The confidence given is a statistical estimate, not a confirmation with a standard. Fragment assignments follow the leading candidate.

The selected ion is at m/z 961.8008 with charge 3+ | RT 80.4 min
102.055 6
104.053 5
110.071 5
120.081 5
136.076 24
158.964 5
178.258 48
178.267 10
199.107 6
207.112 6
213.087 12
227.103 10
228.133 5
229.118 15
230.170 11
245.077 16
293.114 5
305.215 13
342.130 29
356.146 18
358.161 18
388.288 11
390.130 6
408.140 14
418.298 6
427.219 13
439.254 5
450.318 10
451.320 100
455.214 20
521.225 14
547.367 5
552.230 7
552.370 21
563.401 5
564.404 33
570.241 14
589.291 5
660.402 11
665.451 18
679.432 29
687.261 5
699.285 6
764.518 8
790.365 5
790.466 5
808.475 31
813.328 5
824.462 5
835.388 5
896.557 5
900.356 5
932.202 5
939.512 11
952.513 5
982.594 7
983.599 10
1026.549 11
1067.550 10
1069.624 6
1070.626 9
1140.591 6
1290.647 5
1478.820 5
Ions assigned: y1 451.320, y2 564.404, y3 679.432, y4 808.475, y5 939.512, y6 1026.549, y7 1140.591, b2 229.118, b3 358.161, b4 521.225, b7 835.388, y4-H2O 790.466, int. PDE 342.130, int. DEY-H2O 390.130, int. DEY 408.140, int. LPDE 455.214, int. PDEID 570.241, int. PDEIDE 699.285, imm(E) 102.055, imm(M) 104.053, imm(Y) 136.076, whole tag 305.215
Sequences that fit:
1. LDEYLNSPLPDEIDENSMEDIK(tmtpro), probability 99%
Elemental formula: C118[13C]7H196N26[15N]2O47S; Calculated mass: 2882.3704 Da; Bond coverage: 11 of 21; Neutral mass: 2882.381 Da; Residues the ladder does not order: L1-D2, L5-S7, P8-E15

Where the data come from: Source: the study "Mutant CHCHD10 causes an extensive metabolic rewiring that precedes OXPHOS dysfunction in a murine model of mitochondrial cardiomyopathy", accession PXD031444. The sample material stems from Mus musculus. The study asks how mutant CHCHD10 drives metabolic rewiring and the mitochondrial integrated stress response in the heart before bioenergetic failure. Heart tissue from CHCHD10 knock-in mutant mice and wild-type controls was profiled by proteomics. Conditions of this sample: material: heart. Protease for the digest: trypsin. The fragmentation method was HCD, and the measurements were made on Orbitrap Fusion Lumos.